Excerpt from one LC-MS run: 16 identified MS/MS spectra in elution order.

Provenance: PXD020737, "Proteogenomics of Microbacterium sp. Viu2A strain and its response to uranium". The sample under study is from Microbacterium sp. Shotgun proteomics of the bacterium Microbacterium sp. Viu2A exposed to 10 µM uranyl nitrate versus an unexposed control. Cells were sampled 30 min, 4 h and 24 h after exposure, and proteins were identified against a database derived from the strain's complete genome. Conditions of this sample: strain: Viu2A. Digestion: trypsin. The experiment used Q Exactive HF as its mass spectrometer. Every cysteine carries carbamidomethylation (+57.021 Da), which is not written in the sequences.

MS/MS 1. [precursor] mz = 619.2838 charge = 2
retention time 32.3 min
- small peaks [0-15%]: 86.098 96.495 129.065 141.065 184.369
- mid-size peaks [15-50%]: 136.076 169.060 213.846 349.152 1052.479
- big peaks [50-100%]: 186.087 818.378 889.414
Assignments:
m/z 818.378: y8
m/z 889.414: y9
m/z 1052.479: y10
m/z 186.087: b2
m/z 349.152: b3
m/z 169.060: b2-NH3
m/z 129.065: AG internal
m/z 136.076: imm(Y)
Possible sequences: {"GQYAGGWQGGEK": 0.90}
Mods: none
Formula: C54H76N16O18

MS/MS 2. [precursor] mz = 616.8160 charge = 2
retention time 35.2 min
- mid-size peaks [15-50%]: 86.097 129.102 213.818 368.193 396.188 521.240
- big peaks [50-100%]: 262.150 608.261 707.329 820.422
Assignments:
m/z 262.150: y2
m/z 608.261: y6
m/z 707.329: y7
m/z 820.422: y8
m/z 396.188: b5-NH3
m/z 86.097: imm(L/I)
Possible sequences: {"LGGNALVSGSDSR": 0.90}
Mods: none
Formula: C49H85N17O20
Protein match: Flagellar hook-associated protein 1 (flgK, A0AAJ5VCY2)

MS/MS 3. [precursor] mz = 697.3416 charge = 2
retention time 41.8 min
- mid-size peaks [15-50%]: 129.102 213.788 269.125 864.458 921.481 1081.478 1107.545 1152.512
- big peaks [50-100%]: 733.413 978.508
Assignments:
m/z 733.413: y7
m/z 864.458: y8
m/z 921.481: y9
m/z 978.508: y10
m/z 1107.545: y11
m/z 269.125: b4-H2O
Possible sequences: {"AGGTEGGMSTGTVLR": 0.90}
Mods: none
Formula: C55H96N18O22S

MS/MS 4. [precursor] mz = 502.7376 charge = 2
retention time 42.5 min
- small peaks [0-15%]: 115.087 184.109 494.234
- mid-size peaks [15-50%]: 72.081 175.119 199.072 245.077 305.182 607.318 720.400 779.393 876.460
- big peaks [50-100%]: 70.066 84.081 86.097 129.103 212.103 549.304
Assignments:
m/z 305.182: y3
m/z 549.304: y5
m/z 245.077: b2
m/z 129.103: y1-H2O
m/z 494.234: p-NH3++
m/z 70.066: imm(P)
m/z 84.081: imm(K-NH3)
Possible sequences: {"EDPNPFTGK": 0.90}
Mods: none
Formula: C44H65N11O16

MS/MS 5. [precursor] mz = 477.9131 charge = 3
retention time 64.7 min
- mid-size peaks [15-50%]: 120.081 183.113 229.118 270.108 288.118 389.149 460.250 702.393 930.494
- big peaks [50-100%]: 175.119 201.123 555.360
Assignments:
m/z 175.119: y1
m/z 460.250: y4
m/z 702.393: y6
m/z 930.494: y8
m/z 229.118: b2
m/z 201.123: a2
m/z 389.149: DIC internal
Possible sequences: {"LDICDINKVADR": 0.90}
Mods: only the fixed ones
Formula: C59H102N18O21S

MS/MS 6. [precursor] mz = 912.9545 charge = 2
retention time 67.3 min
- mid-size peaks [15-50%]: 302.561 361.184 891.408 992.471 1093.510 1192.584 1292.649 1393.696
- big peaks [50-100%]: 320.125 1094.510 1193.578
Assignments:
m/z 361.184: y3
m/z 891.408: y8
m/z 992.471: y9
m/z 1093.510: y10
m/z 1192.584: y11
m/z 320.125: b3
Possible sequences: {"GFDITVVTTAKTDDEGR": 0.90}
Mods: none
Formula: C77H125N21O30
Protein match: 50S ribosomal protein L5 (rplE, A0ACD4B3S2)

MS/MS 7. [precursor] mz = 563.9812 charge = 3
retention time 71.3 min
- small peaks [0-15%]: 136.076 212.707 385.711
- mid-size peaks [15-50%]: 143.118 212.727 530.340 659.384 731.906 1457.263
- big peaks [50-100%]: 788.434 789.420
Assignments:
m/z 530.340: y4
m/z 659.384: y5
m/z 788.434: y6
m/z 731.906: y11++
m/z 789.420: b7
m/z 385.711: y6-H2O++
m/z 136.076: imm(Y)
Possible sequences: {"GGIIRYEIEENLRK": 0.90}
Mods: none
Formula: C74H124N22O23
Protein match: Threonine--tRNA ligase (thrS, A0AAD3X8C7)

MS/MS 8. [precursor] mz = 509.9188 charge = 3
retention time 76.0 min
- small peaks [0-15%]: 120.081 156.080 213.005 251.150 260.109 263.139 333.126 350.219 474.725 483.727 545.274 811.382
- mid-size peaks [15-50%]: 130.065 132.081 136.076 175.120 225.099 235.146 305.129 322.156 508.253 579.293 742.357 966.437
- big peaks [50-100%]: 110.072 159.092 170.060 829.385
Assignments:
m/z 175.120: y1
m/z 508.253: y4
m/z 579.293: y5
m/z 742.357: y6
m/z 829.385: y7
m/z 966.437: y8
m/z 483.727: y8++
m/z 811.382: y7-H2O
m/z 474.725: y8-H2O++
m/z 322.156: a2
m/z 225.099: HS internal
m/z 235.146: YV-CO internal
m/z 251.150: IH internal
m/z 263.139: YV internal
m/z 350.219: VIH internal
m/z 110.072: imm(H)
m/z 120.081: imm(F)
m/z 136.076: imm(Y)
m/z 159.092: imm(W)
Possible sequences: {"WYVIHSYAGFER": 0.99}
Mods: none
Formula: C74H98N18O18

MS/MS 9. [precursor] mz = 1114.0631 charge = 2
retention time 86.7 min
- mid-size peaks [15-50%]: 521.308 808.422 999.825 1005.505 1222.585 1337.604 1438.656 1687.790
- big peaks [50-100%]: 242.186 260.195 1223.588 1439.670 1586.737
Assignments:
m/z 260.195: y2
m/z 521.308: y4
m/z 808.422: y7
m/z 1222.585: y11
m/z 1337.604: y12
m/z 1438.656: y13
m/z 242.186: b2
m/z 1005.505: b9
m/z 1223.588: y11 iso1
m/z 1439.670: y13 iso1
Possible sequences: {"IKEGLTFTDGEEVTADNFIK": 0.90}
Mods: none
Formula: C99H155N23O35

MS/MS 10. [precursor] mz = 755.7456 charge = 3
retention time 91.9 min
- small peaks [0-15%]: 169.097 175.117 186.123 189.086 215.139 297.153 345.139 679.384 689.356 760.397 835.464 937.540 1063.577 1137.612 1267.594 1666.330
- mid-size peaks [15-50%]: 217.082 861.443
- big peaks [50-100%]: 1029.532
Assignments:
m/z 175.117: y1
m/z 689.356: y7
m/z 760.397: y8
m/z 861.443: y9
m/z 1029.532: y11
m/z 937.540: b9
m/z 1137.612: b11
m/z 169.097: PA internal
m/z 186.123: GK internal
m/z 345.139: AEGS internal
Possible sequences: {"EGPLGKELLAEVPATAAEGSGLR": 0.90}
Mods: none
Formula: C98H165N27O34

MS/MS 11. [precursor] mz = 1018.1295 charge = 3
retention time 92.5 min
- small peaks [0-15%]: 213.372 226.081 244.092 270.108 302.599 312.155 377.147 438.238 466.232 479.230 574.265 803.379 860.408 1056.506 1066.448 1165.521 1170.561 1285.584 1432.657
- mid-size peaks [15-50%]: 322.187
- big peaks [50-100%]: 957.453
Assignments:
m/z 322.187: y2
m/z 803.379: y7
m/z 860.408: y8
m/z 957.453: y9
m/z 479.230: y9++
m/z 1170.561: y11
m/z 1285.584: y12
m/z 1432.657: y13
m/z 244.092: b3-H2O
m/z 270.108: GPD internal
m/z 312.155: PVD internal
m/z 377.147: FDN internal
m/z 466.232: PDGPV internal
Possible sequences: {"SSSFGPDGPVPVDSAGYFDNVPGGTAHDFR": 0.90}
Mods: none
Formula: C135H190N36O46
Protein match: Type I glutamate--ammonia ligase (glnA, A0ACD4BAU1)

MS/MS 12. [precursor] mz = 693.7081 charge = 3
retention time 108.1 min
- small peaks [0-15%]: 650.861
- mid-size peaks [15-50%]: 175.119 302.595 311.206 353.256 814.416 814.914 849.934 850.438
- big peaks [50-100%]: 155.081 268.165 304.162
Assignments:
m/z 175.119: y1
m/z 304.162: y2
m/z 650.861: y11++
m/z 814.416: y14++
m/z 849.934: y15++
m/z 155.081: b2
m/z 268.165: b3
Possible sequences: {"GPLIAPDDVREVITGIEER": 0.90}
Mods: none
Formula: C90H151N25O31
Protein match: pyridoxal kinase (pdxY, A0AAJ6ARE8)

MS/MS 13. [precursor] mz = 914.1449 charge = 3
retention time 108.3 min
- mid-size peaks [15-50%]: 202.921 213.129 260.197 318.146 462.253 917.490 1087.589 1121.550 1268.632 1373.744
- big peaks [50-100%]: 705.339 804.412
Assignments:
m/z 260.197: y2
m/z 462.253: y4
m/z 705.339: y7
m/z 917.490: y9
m/z 1087.589: y11
m/z 1373.744: y14
m/z 804.412: b7
m/z 1121.550: b10
m/z 1268.632: b11
m/z 318.146: GPY internal
Possible sequences: {"KEQISFAGPYFVTGQGLLVGADSDIK": 0.90}
Mods: none
Formula: C125H194N30O39

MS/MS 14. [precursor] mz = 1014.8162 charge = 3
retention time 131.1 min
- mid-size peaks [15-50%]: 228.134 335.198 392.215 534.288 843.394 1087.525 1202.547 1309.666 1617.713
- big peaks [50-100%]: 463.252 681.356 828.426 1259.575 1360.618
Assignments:
m/z 335.198: y3
m/z 392.215: y4
m/z 463.252: y5
m/z 534.288: y6
m/z 681.356: y7
m/z 828.426: y8
m/z 1087.525: y10
m/z 1202.547: y11
m/z 1259.575: y12
m/z 1360.618: y13
m/z 1617.713: y16
m/z 228.134: b2
m/z 843.394: b8
Possible sequences: {"NLSEAEQAGLAELVGAETGDCVFFAAGSTK": 0.90}
Mods: only the fixed ones
Formula: C130H204N34O48S
Protein match: Aspartate--tRNA ligase (aspS, A0ACD4B8C9)

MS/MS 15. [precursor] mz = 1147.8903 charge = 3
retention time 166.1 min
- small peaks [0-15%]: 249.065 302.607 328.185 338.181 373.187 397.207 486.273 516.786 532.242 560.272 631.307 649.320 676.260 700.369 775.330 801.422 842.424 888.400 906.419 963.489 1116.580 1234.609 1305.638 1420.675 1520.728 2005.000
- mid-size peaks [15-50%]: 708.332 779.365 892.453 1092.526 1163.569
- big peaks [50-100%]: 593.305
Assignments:
m/z 338.181: y2
m/z 593.305: y5
m/z 708.332: y6
m/z 779.365: y7
m/z 892.453: y8
m/z 963.489: y9
m/z 1092.526: y10
m/z 1163.569: y11
m/z 1234.609: y12
m/z 1305.638: y13
m/z 1420.675: y14
m/z 2005.000: y19
m/z 328.185: b3
m/z 649.320: b6
m/z 906.419: b9
m/z 397.207: b4-H2O
m/z 560.272: b5-H2O
m/z 631.307: b6-H2O
m/z 888.400: b9-H2O
m/z 373.187: PQF internal
m/z 486.273: PQFI internal
m/z 532.242: PDFAT internal
m/z 700.369: PQFIVD internal
Possible sequences: {"DVISYAAGEPDFATPQFIVDAAAEALADPASYR": 0.90}
Mods: none
Formula: C155H229N37O52

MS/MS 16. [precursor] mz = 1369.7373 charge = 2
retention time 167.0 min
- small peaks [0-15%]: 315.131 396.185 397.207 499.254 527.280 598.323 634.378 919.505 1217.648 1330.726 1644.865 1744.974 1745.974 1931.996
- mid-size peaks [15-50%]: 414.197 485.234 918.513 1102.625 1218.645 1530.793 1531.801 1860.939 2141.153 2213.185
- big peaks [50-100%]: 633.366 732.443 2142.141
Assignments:
m/z 633.366: y5
m/z 732.443: y6
m/z 918.513: y8
m/z 1102.625: y10
m/z 1217.648: y11
m/z 1330.726: y12
m/z 1530.793: y14
m/z 1744.974: y16
m/z 2141.153: y20
m/z 527.280: b6
m/z 598.323: b7
m/z 315.131: DAAG internal
m/z 397.207: PLAD internal
m/z 1531.801: y14 iso1
m/z 1745.974: y16 iso1
Possible sequences: {"IDAAGVAPLADTLAEIDAIADVPTFLR": 0.90}
Mods: none
Formula: C123H200N30O40